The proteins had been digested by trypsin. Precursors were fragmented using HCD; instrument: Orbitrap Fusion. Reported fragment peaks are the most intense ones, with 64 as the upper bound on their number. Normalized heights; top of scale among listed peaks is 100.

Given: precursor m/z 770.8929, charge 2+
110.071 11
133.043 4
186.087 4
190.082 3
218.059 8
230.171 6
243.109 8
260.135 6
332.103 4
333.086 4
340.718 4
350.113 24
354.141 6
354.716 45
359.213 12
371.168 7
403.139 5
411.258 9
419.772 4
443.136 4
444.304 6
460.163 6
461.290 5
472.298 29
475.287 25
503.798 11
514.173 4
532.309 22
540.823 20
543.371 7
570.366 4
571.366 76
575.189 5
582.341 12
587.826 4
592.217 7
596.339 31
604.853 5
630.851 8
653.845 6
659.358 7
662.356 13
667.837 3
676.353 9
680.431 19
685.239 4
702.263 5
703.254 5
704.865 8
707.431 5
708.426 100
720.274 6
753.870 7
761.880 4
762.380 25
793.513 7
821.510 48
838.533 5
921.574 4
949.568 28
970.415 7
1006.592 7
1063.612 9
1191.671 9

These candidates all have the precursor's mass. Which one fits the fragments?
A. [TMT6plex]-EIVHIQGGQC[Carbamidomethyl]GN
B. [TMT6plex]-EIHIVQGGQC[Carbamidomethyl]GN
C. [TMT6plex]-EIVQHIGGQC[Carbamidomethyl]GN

[TMT6plex]-EIVHIQGGQC[Carbamidomethyl]GN (A). Matching the b and y ions to the spectrum gives 20 for A, 17 for B and 17 for C.

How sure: near certain
Explained peaks:
* 110.071 = immonium H
* 133.043 = immonium C(cam)
* 186.087 = internal-QG
* 190.082 = y2+
* 218.059 = internal-C[Carbamidomethyl]G
* 230.171 = cleaved tag
* 243.109 = internal-QGG
* 332.103 = y3-H2O+
* 333.086 = y3-NH3+
* 350.113 = y3+
* 359.213 = b1+
* 371.168 = internal-QGGQ
* 403.139 = internal-GGQC[Carbamidomethyl]
* 444.304 = a2+
* 460.163 = y4-H2O+
* 472.298 = b2+
* 475.287 = b6++
* 503.798 = b7++
* 532.309 = b8++
* 543.371 = a3+
* 571.366 = b3+
* 575.189 = y6-NH3+
* 587.826 = b9-NH3++
* 592.217 = y6+
* 596.339 = b9++
* 667.837 = b10-NH3++
* 676.353 = b10++
* 680.431 = a4+
* 703.254 = y7-NH3+
* 704.865 = b11++
* 708.426 = b4+
* 720.274 = y7+
* 761.880 = parent-H2O++
* 762.380 = parent-NH3++
* 793.513 = a5+
* 821.510 = b5+
* 921.574 = a6+
* 949.568 = b6+
* 970.415 = y9+
* 1006.592 = b7+
* 1063.612 = b8+
* 1191.671 = b9+